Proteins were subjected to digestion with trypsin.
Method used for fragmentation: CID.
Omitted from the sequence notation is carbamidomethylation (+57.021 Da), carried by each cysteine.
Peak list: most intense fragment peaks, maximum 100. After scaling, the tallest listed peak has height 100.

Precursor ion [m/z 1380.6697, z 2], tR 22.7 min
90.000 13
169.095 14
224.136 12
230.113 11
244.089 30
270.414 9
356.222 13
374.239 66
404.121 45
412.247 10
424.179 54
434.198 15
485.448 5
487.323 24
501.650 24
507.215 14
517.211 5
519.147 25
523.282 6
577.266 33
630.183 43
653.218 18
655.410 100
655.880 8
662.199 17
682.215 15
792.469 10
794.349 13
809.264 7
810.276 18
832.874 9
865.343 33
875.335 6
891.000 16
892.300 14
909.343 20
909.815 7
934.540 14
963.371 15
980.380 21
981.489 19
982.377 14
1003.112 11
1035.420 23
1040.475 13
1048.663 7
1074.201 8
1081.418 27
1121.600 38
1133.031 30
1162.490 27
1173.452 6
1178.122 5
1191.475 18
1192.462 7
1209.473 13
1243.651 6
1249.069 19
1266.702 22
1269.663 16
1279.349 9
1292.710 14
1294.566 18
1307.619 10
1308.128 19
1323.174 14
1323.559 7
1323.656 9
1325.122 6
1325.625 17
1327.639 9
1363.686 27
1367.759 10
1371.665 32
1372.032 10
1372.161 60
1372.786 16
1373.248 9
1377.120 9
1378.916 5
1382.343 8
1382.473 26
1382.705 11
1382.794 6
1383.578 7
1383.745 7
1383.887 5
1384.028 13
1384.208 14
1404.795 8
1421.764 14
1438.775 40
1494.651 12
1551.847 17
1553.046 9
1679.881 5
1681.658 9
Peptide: DCQDYQVATQIATGQFAAHPAIQVK (confidence 99%)
Mods: only the fixed ones
Monoisotopic mass: 2759.3337 Da
Intensity explained: 47%
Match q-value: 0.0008
Peaks accounted for:
655.410: y6
374.239: y3
1372.161: precursor-NH3++
404.121: b3
1438.775: y14
1121.600: y21++
1371.665: precursor-H2O++
1081.418: b9
519.147: b4
487.323: y4
1266.702: y12
980.380: b8
909.343: b7
1308.128: b24++ 13C
1249.069: b23-H2O++
810.276: b6
1191.475: b10-H2O
1551.847: y15
891.000: y17++
682.215: b5
1323.174: y24++
1421.764: y14-NH3
934.540: y9
892.300: b7-NH3
169.095: internal PA
1209.473: b10
1494.651: b13
230.113: internal TQ
1307.619: b24++
792.469: y7
1367.759: y13
1192.462: b10-NH3